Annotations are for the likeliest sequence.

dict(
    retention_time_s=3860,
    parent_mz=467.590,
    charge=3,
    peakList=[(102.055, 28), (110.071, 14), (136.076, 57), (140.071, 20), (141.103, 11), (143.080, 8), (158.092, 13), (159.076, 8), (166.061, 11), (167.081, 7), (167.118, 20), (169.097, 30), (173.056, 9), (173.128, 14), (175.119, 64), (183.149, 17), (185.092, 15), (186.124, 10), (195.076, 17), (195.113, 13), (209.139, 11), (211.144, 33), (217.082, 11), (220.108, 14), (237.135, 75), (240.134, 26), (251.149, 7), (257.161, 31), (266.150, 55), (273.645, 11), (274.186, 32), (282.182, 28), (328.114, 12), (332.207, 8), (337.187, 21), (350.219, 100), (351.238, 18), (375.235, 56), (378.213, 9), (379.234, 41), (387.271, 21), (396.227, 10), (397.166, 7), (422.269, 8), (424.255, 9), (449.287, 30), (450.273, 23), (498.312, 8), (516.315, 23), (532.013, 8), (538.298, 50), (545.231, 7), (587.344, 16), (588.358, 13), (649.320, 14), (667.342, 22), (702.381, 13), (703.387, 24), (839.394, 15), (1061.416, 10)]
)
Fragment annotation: {"y1 +R": 175.119, "y2 +V": 274.186, "y3 +T": 375.235, "y4 +Y": 538.298, "y5 +E": 667.342, "y7 +GD": 839.394, "b2 +VH": 237.135, "b3 +L": 350.219, "b4 +V": 449.287, "y1-17": 158.092, "y2-17": 257.161, "b3-18": 332.207, "a2": 209.139, "GD internal": 173.056, "HL internal": 251.149, "imm(E)": 102.055, "imm(H)": 110.071, "imm(Y)": 136.076}
Proposed sequence: VHLVLGDEYTVR (confident, 99%)
Modified residues: none | Molecular formula: C63H101N17O19 | Explained intensity: 47% | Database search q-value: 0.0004 | Protein: tRNA (pseudouridine(54)-N(1))-methyltransferase (trmY, D4GTL8) | Observed mass: 1399.748 Da

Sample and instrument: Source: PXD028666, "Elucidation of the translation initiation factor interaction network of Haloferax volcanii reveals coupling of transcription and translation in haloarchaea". The biological source of the sample is Haloferax volcanii. Conditions of this sample: material: cytoplasmic extract, nickel affinity eluate; extract: His6-tag co-affinity isolation, tryptic digest. Proteins were subjected to digestion with trypsin. Note that the data were acquired on LTQ Orbitrap Velos with HCD fragmentation.